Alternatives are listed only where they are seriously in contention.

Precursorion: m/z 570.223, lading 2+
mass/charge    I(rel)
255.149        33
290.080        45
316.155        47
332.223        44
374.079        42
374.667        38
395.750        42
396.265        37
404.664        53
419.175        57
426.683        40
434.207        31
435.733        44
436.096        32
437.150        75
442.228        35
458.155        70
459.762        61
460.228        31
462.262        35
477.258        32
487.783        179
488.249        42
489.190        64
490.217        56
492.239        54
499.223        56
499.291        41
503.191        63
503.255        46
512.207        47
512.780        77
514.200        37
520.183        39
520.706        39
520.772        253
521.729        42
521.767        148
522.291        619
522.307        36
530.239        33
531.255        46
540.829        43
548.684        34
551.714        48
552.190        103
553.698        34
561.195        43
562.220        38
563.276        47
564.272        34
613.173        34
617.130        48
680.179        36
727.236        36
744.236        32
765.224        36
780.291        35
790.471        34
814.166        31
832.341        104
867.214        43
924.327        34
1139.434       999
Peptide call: FC(+57.02)EY(+79.97)ERR
Confidence: strong
Competing matches: none close
Mods: carbamidomethylation on C2 and phosphorylation on Y4 | Elemental formula: C45H67N14O17PS | Calculated mass: 1138.4267 Da | Explained intensity: 25% | Bond coverage: 3 of 6 | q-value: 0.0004 | Taxon: Homo sapiens | Observed mass: 1138.431 Da
Assigned peaks: 832.341 (y(5)), 437.150 (b(3) +FC(+57.02)E), 680.179 (b(4) +Y(+79.97)), 1139.434 (precursor)

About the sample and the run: The material is from Homo sapiens. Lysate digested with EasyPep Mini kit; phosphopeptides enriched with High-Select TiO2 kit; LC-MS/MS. Sample conditions: strain: HEK293T; material: cell lysate; extract: TiO2 phosphopeptide enrichment. Digested with trypsin.